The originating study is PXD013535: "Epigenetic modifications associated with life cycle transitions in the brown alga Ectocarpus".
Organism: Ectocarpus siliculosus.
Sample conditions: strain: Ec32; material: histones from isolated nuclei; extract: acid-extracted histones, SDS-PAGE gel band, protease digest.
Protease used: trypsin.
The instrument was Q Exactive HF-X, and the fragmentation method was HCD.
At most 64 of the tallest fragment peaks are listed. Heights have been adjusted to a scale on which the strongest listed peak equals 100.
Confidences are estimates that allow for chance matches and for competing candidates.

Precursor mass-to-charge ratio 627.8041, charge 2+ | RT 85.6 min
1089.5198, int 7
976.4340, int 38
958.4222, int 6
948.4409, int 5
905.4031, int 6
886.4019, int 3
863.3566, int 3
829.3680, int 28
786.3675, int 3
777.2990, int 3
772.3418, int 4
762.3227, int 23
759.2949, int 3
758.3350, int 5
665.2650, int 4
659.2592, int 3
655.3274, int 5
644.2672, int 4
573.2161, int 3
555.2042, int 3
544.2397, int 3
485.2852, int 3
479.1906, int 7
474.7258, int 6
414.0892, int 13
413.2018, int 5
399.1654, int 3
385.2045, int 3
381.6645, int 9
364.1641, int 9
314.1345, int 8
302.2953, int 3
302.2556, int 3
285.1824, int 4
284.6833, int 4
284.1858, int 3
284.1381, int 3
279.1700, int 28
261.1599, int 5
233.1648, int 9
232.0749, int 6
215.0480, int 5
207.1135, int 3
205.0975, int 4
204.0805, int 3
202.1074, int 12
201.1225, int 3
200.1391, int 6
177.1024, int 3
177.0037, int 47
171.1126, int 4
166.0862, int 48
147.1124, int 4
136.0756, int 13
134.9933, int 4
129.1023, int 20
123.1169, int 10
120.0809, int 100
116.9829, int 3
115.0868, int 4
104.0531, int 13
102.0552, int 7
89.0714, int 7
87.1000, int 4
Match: AKGN[Deamidated]GDDLGFLF (90%)
PTMs: deamidation on N4
Monoisotopic mass: 1253.5928 Da
Mass error: +0.7 ppm
Intensity explained: 47%
Cleavages seen: 7 of 11
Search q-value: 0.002
Stretches of unproven order: A1-K2, G3-D6
Fragment assignments: 120.0809 imm F; 166.0862 y1; 976.4340 b10; 279.1700 y2; 829.3680 b9; 1089.5198 b11; 200.1391 b2; 958.4222 b10-H2O; 948.4409 a10; 261.1599 y2-H2O; 772.3418 b8; 205.0975 int. GF; 171.1126 int. LG; 659.2592 b7; 177.1024 int. GF-CO; 544.2397 b6